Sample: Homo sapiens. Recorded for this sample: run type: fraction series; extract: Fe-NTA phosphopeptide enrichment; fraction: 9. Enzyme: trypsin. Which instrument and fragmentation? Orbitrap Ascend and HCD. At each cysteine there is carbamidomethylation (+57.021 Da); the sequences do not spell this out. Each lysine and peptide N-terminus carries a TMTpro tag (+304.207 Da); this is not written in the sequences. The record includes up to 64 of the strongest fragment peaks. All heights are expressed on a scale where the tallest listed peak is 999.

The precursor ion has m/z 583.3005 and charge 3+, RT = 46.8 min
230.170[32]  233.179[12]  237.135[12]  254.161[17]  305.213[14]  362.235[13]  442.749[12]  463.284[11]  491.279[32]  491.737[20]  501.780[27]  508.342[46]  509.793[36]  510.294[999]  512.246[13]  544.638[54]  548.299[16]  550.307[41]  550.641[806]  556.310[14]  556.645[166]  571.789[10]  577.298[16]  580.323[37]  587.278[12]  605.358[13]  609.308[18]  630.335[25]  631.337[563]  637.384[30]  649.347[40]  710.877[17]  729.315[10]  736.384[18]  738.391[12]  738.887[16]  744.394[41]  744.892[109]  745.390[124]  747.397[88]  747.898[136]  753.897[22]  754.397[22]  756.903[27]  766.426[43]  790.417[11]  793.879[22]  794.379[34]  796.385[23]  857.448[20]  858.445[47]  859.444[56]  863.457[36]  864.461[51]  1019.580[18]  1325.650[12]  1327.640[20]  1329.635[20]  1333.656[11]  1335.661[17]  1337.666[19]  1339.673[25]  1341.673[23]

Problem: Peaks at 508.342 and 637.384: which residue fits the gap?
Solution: The match is glutamate (E): gap 129.042, residue mass 129.043.

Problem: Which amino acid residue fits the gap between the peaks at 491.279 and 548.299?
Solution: Gap: 57.020 | Match: glycine (G) | Residue mass: 57.021

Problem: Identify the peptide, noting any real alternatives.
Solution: GEGT(ph)PREEGK
Confidence: 0.99
Other contenders: none

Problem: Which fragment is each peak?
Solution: 510.294: y6^2+ | 550.641: p-98^3+ | 631.337: b4-98 | 508.342: y2 | 766.426: y4 | 580.323: y8-98^2+ | 491.279: b2 | 637.384: y3 | 501.780: y6-17^2+ | 491.737: b6^2+ | 1019.580: y6 | 254.161: PR internal | 577.298: p-18^3+ | 548.299: b3 | 305.213: whole tag | 512.246: PREE internal | 362.235: b1 | 442.749: b6-98^2+ | 463.284: a2 | 571.789: b8-98^2+ | 729.315: b4

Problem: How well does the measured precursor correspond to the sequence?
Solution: The calculated m/z is 583.3006, so the error is -0.1 ppm.

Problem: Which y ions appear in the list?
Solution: y2, y3, y4 and y6.

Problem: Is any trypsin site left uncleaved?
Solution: Cleavage was missed after R6, for a total of 1.